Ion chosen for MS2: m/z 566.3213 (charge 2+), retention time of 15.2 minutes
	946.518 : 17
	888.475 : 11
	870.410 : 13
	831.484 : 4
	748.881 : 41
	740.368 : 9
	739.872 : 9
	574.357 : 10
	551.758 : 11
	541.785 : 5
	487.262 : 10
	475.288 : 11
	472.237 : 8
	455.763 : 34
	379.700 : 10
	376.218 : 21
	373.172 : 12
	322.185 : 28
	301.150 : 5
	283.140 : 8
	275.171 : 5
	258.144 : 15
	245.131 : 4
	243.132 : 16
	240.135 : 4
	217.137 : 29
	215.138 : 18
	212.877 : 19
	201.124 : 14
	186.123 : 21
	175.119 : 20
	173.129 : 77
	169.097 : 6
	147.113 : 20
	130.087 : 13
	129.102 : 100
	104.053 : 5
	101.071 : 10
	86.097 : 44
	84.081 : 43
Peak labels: y1 at 147.113, y2 at 275.171, y3 at 376.218, y4 at 475.288, y5 at 574.357, y8 at 831.484, y9 at 946.518, b2 at 186.123, b3 at 301.150, y1-18 at 129.102, y1-17 at 130.087, y2-17 at 258.144, b2-17 at 169.097, b3-18 at 283.140, internal DSAV at 373.172, K-17 immonium at 84.081, Q immonium at 101.071
Leading candidate: GKDSAVVVTQK
Est. probability: 99%
PTMs: none | Chemical formula: C48H86N14O17 | Explained intensity: 42% | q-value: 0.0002 | Organism: Dreissena polymorpha | Neutral mass: 1130.628 Da | Order not shown by the fragments: G1-K2, S4-V6

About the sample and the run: The sample material stems from Dreissena polymorpha. The peptides come from proteins digested with trypsin. Note that the instrument was Q Exactive.